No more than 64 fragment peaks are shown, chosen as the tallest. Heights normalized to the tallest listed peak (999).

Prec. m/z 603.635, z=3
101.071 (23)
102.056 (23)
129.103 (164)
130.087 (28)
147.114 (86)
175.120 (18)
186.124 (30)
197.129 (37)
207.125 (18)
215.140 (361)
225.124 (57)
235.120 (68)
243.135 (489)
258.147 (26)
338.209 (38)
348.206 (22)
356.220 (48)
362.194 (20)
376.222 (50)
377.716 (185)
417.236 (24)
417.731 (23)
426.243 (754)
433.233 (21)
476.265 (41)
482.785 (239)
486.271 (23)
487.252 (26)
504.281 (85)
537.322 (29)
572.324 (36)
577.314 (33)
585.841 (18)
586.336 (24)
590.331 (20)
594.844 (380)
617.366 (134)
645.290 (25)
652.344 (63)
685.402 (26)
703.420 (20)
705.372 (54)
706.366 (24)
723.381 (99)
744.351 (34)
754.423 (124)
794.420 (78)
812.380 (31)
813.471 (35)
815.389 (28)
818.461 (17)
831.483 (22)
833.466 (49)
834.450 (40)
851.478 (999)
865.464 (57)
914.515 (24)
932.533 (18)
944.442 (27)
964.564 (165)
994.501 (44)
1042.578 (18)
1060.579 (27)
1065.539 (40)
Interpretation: GKDSEQVAEAAADAYKR
Match probability: 0.90
Alternative assignments: none found
Monoisotopic mass: 1807.8701 Da; Explained intensity: 13%; Bonds covered: 10 of 16; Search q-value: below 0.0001; From protein: RNA-binding transcriptional accessory protein (C3Y92_09835, A0A4P6HQJ6); Protein positions: 258-274; Precursor neutral mass: 1807.883 Da
Assignments: 101.071 = imm(Q) | 102.056 = imm(E) | 175.120 = y1+ | 186.124 = b2+ | 362.194 = y6++ | 433.233 = y8++ | 537.322 = y4+ | 645.290 = b6+ | 652.344 = y5+ | 705.372 = y6-H2O+ | 706.366 = y6-NH3+ | 723.381 = y6+ | 744.351 = b7+ | 794.420 = y7+ | 812.380 = y15++ | 815.389 = b8+ | 865.464 = y8+ | 944.442 = b9+ | 994.501 = y9+ | 1065.539 = y10+
Probably co-isolated: EILPHIQTQK/2 at m/z 603.85, with 147.114 = y1+ | 243.135 = b2+ | 356.220 = b3+ | 376.222 = y3+ | 504.281 = y4+ | 590.331 = b5+ | 617.366 = y5+ | 703.420 = b6+ | 754.423 = y6+ | 851.478 = y7+ | 964.564 = y8+ | 1060.579 = b9+

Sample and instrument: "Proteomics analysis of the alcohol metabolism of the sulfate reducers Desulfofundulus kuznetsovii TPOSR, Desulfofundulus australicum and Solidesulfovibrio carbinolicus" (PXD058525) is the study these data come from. Sample conditions: material: cells; genotype: wild type; treatment: electron donor: ethanol; dose: 20 mM; medium: sulfate basal medium with cobalt and vitamin B12; time: mid-exponential phase. Enzyme: trypsin. Tandem mass spectra were obtained on Orbitrap Exploris 480 by means of HCD fragmentation.